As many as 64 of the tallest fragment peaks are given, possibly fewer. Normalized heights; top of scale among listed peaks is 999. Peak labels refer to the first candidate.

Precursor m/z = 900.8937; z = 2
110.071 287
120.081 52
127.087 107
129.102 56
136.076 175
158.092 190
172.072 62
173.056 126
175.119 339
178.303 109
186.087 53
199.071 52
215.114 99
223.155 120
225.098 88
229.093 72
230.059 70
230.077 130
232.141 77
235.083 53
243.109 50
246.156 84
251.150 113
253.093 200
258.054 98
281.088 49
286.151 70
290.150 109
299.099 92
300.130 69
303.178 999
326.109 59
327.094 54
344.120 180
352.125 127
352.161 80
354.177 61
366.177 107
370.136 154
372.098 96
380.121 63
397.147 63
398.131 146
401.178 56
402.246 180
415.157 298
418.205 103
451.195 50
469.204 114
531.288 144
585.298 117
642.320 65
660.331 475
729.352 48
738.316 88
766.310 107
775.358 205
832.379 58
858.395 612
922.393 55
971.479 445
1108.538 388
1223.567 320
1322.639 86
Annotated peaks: {"175.119": "y1+", "232.141": "y2+", "303.178": "y3+", "418.205": "y4+", "531.288": "y5+", "660.331": "y6+", "775.358": "y7+", "922.393": "y8+", "173.056": "b2+", "230.077": "b3+", "344.120": "b4+", "415.157": "b5+", "766.310": "b8+", "158.092": "y1-NH3+", "215.114": "y2-NH3+", "286.151": "y3-NH3+", "401.178": "y4-NH3+", "642.320": "y6-H2O+", "858.395": "y8-CH4SO+", "971.479": "y9-CH4SO+", "1108.538": "y10-CH4SO+", "1223.567": "y11-CH4SO+", "1322.639": "y12-CH4SO+", "326.109": "b4-H2O+", "327.094": "b4-NH3+", "397.147": "b5-H2O+", "398.131": "b5-NH3+", "738.316": "a8+", "172.072": "int. GN", "186.087": "int. NA", "223.155": "int. HL-CO", "225.098": "int. N[+0.9840]H-CO", "229.093": "int. GGN", "243.109": "int. GNA", "251.150": "int. HL", "253.093": "int. N[+0.9840]H", "300.130": "int. GGNA", "352.161": "int. VN[+0.9840]H", "366.177": "int. N[+0.9840]HL", "110.071": "immonium H"}
Peptide call: DGGNAVN[+0.9840]HLM[+15.9949]DELDAGR
How sure: good
Close rivals: none
Modifications: deamidation on N7 and oxidation on M10
Formula: C71H113N23O30S
Calculated mass: 1799.7744 Da
Precursor error: -0.9 ppm
Share of listed intensity explained: 77%
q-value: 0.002
Neutral mass: 1799.773 Da
Stretches of unproven order: D1-G2, V6-H8

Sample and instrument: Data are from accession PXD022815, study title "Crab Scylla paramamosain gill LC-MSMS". Species sampled: Scylla paramamosain. The proteins underwent trypsin digestion. Fragmentation: HCD; instrument: Orbitrap Fusion Lumos.